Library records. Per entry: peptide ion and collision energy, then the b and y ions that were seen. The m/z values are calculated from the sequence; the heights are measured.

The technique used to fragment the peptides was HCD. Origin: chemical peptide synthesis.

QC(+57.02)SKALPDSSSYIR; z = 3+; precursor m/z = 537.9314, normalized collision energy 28
175.119,0.053 [y1]
269.653,0.013 [y4(2+)]
288.203,0.053 [y2]
289.096,0.040 [b2]
313.169,0.027 [y5(2+)]
344.676,0.027 [b6(2+)]
450.716,0.027 [b8(2+)]
451.266,0.133 [y3]
462.725,1.000 [y8(2+)]
519.267,0.053 [y9(2+)]
538.298,0.440 [y4]
575.261,0.027 [b5]
618.833,0.027 [y11(2+)]
625.330,0.253 [y5]
662.349,0.107 [y12(2+)]
688.345,0.107 [b6]
712.362,0.333 [y6]
742.364,0.080 [y13(2+)]
827.389,0.240 [y7]
924.442,0.307 [y8]

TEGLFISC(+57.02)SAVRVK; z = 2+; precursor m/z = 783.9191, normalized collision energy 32
147.113,0.100 [y1]
231.098,0.240 [b2]
246.181,0.030 [y2]
288.119,0.610 [b3]
401.203,0.190 [b4]
402.282,0.090 [y3]
453.745,0.030 [y8(2+)]
501.351,0.060 [y4]
510.287,0.030 [y9(2+)]
548.271,0.080 [b5]
572.388,0.070 [y5]
583.821,0.090 [y10(2+)]
640.363,0.020 [y11(2+)]
659.420,0.100 [y6]
668.874,0.160 [y12(2+)]
733.395,0.030 [y13(2+)]
819.451,0.210 [y7]
906.483,1.000 [y8]
1019.567,0.530 [y9]
1165.556,0.020 [b11]
1166.635,0.460 [y10]
1279.719,0.030 [y11]
1336.741,0.150 [y12]

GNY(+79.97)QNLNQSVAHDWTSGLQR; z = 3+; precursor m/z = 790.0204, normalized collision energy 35
172.072,0.320 [b2]
175.119,0.330 [y1]
415.101,0.690 [b3]
473.283,0.080 [y4]
550.268,0.390 [y9(2+)]
560.315,0.370 [y5]
585.786,0.220 [y10(2+)]
635.320,0.200 [y11(2+)]
661.363,0.440 [y6]
678.836,0.260 [y12(2+)]
742.866,0.090 [y13(2+)]
799.887,0.430 [y14(2+)]
847.442,0.840 [y7]
856.429,0.250 [y15(2+)]
913.451,0.290 [y16(2+)]
962.469,1.000 [y8]
977.480,0.070 [y17(2+)]
1099.528,0.770 [y9]
1170.565,0.800 [y10]
1269.633,0.240 [y11]
1356.666,0.220 [y12]

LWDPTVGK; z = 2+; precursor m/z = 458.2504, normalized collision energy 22
204.134,0.040 [y2]
300.171,0.460 [b2]
303.203,0.020 [y3]
401.708,0.040 [y7(2+)]
404.250,0.010 [y4]
415.198,0.140 [b3]
501.303,0.410 [y5]
616.330,1.000 [y6]
802.409,0.250 [y7]

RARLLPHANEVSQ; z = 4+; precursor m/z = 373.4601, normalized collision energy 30
147.076,0.220 [y1]
192.627,0.020 [b3(2+)]
234.108,0.050 [y2]
249.169,0.010 [b4(2+)]
282.180,0.240 [b7(3+)]
305.711,0.050 [b5(2+)]
305.859,0.120 [b8(3+)]
343.874,0.910 [b9(3+)]
354.237,0.110 [b6(2+)]
386.888,0.870 [b10(3+)]
419.911,0.030 [b11(3+)]
422.767,0.590 [b7(2+)]
448.921,0.040 [b12(3+)]
458.285,0.290 [b8(2+)]
515.307,0.570 [b9(2+)]
579.828,1.000 [b10(2+)]
610.415,0.020 [b5]
629.362,0.070 [b11(2+)]
672.878,0.010 [b12(2+)]

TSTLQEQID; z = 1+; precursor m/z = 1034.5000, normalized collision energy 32
134.045,0.196 [y1]
189.087,0.255 [b2]
247.129,0.431 [y2]
290.135,0.882 [b3]
403.219,0.843 [b4]
531.277,0.804 [b5]
660.320,1.000 [b6]
788.378,0.510 [b7]

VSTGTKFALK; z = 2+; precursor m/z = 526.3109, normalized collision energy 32
147.113,0.380 [y1]
187.108,0.250 [b2]
260.197,0.080 [y2]
331.234,0.050 [y3]
354.226,0.010 [y6(2+)]
382.737,0.090 [y7(2+)]
433.261,0.610 [y8(2+)]
446.225,0.010 [b5]
476.777,1.000 [y9(2+)]
478.302,0.110 [y4]
574.320,0.010 [b6]
606.397,0.060 [y5]
707.445,0.080 [y6]
721.388,0.030 [b7]
764.466,0.330 [y7]
792.425,0.090 [b8]
865.514,0.500 [y8]
905.509,0.090 [b9]
952.546,0.370 [y9]

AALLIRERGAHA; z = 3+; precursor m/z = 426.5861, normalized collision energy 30
143.081,0.120 [b2]
227.114,0.020 [y2]
256.166,0.040 [b3]
398.712,0.020 [y7(2+)]
455.254,0.090 [y8(2+)]
490.804,0.040 [b9(2+)]
511.796,0.330 [y9(2+)]
526.322,0.170 [b10(2+)]
568.338,1.000 [y10(2+)]
594.852,0.160 [b11(2+)]
603.857,0.800 [y11(2+)]

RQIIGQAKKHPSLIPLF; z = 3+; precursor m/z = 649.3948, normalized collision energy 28
166.086,0.150 [y1]
279.170,0.050 [y2]
376.223,0.450 [y3]
489.307,0.010 [y4]
511.335,0.010 [b4]
512.325,0.020 [b9(2+)]
580.854,0.030 [b10(2+)]
672.897,0.010 [b12(2+)]
696.415,0.010 [b6]
729.439,0.080 [b13(2+)]
767.452,0.020 [b7]
785.981,1.000 [b14(2+)]
786.476,0.670 [y7]
891.049,0.090 [b16(2+)]
895.547,0.020 [b8]